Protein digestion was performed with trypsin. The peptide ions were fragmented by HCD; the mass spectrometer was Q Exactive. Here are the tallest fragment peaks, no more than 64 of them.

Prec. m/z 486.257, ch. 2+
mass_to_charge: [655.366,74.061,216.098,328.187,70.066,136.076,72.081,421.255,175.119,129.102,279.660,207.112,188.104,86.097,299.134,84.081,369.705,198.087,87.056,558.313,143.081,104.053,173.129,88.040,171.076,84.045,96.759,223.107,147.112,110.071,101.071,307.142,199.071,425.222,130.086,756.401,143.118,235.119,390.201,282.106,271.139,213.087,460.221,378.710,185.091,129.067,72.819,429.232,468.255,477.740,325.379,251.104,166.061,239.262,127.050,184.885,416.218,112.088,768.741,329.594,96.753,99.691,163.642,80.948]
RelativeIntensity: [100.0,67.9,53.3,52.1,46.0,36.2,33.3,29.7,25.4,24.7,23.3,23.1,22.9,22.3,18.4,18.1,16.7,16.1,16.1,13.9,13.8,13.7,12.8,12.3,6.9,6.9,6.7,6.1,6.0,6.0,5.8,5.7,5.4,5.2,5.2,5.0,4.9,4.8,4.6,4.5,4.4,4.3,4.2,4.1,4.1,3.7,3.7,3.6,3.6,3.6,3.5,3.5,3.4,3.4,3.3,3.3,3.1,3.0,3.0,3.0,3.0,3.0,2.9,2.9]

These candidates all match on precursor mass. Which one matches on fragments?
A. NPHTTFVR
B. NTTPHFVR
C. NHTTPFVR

Answer: B (NTTPHFVR).

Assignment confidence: high, 99%
Annotated peaks: [(175.119, "y1"), (421.255, "y3"), (558.313, "y4"), (279.660, "y4^2+"), (655.366, "y5"), (328.187, "y5^2+"), (378.710, "y6^2+"), (429.232, "y7^2+"), (216.098, "b2"), (369.705, "y6-H2O^2+"), (198.087, "b2-H2O"), (199.071, "b2-NH3"), (299.134, "b3-H2O"), (87.056, "a1"), (188.104, "a2"), (477.740, "prec-NH3^2+"), (235.119, "PH internal"), (70.066, "imm(P)"), (72.081, "imm(V)"), (74.061, "imm(T)"), (110.071, "imm(H)"), (112.088, "imm(R-NH3)")]